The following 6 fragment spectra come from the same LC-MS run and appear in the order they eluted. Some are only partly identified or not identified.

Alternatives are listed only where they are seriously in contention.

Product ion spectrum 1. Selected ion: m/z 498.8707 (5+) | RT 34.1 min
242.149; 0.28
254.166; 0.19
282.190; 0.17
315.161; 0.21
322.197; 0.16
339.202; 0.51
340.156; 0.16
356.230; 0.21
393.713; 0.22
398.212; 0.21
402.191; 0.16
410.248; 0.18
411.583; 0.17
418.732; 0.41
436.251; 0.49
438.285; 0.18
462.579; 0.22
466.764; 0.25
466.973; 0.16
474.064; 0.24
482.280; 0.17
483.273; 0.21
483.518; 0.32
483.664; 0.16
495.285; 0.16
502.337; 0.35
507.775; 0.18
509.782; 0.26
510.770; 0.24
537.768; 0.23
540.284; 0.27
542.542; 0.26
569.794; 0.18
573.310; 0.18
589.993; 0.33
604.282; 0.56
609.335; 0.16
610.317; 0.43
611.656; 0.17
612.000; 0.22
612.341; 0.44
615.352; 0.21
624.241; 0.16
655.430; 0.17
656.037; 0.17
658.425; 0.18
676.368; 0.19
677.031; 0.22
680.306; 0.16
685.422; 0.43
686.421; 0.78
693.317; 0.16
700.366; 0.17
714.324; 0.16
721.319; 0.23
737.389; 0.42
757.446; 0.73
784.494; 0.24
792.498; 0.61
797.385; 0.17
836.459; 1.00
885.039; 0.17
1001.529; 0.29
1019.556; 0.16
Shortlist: unknown

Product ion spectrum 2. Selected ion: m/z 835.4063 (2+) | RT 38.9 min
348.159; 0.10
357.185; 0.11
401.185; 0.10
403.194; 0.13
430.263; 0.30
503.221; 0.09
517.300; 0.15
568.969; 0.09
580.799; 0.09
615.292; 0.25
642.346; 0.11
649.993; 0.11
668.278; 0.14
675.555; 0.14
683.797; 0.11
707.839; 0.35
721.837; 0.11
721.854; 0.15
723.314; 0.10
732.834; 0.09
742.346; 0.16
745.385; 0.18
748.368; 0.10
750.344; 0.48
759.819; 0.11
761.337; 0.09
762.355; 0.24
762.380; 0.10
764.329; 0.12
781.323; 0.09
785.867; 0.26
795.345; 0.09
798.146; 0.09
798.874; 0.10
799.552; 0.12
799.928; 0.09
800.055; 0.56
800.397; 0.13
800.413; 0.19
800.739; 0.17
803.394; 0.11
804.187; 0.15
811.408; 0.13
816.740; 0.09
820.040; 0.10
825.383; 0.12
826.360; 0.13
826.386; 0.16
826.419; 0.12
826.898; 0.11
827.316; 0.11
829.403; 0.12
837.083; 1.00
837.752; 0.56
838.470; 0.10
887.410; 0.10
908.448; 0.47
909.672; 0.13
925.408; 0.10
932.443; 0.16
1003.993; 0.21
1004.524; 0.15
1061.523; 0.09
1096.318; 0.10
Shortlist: no peptide assigned

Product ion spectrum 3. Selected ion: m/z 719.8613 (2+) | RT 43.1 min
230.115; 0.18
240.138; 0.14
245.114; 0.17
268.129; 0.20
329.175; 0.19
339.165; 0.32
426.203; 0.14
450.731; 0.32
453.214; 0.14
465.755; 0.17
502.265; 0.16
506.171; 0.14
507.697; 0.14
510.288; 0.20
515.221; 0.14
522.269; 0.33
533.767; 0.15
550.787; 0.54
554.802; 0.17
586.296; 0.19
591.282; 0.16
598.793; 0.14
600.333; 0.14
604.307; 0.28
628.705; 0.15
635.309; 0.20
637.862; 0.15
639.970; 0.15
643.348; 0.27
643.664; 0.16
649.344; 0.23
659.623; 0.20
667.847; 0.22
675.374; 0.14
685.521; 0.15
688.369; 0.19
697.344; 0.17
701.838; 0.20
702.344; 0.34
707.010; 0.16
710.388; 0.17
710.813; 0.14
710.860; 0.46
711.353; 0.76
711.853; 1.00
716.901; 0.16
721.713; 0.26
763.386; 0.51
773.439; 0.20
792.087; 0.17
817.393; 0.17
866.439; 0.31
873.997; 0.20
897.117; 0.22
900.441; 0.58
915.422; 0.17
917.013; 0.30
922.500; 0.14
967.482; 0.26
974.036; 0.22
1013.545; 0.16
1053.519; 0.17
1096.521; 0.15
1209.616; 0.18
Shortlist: none found
Some peaks fit a peptide that may have been co-isolated: TQLETYVSNLDR [z=2] - b2 230.12, y5 604.31, y7 866.44, y8 967.48, y9 1096.52, y10 1209.62

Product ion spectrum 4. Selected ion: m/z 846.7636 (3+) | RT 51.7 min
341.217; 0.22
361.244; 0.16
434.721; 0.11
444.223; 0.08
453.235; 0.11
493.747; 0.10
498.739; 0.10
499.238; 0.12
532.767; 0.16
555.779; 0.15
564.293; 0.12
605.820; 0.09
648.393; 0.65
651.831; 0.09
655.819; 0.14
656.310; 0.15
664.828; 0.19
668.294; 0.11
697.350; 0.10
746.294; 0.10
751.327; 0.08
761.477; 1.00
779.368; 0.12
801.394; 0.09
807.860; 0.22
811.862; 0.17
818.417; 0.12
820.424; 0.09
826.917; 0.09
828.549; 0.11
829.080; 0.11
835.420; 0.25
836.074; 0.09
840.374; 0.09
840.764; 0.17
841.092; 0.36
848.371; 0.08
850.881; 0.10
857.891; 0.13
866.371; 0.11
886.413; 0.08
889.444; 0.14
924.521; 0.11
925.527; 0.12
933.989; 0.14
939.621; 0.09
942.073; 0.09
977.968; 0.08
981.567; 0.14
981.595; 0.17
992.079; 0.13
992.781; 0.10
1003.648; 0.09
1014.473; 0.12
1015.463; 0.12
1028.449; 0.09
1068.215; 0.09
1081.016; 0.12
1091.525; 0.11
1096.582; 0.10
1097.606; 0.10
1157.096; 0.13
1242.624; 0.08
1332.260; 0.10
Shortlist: not identified

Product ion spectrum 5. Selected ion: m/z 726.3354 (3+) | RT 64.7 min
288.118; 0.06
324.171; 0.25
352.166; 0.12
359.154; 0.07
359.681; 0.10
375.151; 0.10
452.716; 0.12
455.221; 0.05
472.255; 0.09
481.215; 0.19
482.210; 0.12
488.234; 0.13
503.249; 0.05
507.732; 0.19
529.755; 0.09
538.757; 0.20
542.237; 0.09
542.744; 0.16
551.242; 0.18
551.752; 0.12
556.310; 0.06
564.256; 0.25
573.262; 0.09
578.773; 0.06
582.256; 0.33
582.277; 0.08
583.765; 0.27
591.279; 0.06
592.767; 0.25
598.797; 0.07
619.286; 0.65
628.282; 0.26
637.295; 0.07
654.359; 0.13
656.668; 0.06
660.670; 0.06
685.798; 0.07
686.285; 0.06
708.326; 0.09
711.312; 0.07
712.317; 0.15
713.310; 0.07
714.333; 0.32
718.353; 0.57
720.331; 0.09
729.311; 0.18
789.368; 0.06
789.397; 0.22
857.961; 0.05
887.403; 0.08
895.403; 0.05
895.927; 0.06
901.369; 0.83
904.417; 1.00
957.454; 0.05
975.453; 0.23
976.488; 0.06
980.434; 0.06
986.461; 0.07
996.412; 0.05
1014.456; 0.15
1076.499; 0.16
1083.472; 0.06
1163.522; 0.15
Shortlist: not identified

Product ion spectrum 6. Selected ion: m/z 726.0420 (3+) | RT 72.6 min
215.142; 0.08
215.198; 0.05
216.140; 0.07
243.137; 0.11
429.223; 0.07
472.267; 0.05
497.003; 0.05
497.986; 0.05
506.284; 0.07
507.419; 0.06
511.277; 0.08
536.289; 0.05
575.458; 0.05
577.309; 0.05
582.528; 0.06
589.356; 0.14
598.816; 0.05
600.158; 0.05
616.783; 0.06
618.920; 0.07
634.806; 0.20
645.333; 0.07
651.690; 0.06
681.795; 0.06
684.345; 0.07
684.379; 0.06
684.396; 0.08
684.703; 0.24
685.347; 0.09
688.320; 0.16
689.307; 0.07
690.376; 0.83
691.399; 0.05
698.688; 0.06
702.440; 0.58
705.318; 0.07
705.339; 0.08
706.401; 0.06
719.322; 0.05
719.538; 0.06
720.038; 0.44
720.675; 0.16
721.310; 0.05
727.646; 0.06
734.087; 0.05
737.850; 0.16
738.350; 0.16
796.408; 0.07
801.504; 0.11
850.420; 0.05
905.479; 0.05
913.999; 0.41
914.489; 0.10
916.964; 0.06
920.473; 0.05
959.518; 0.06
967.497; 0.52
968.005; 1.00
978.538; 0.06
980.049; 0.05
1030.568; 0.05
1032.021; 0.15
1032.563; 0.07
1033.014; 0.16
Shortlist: no confident match

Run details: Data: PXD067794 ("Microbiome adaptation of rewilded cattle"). Sample origin: Bos taurus. Experimental condition: material: feces; setting: rewilded free-ranging herd, forest and coastal foraging; extract: microbial cell protein, in-gel tryptic digest. Digestion: trypsin. Spectrometer: timsTOF Pro.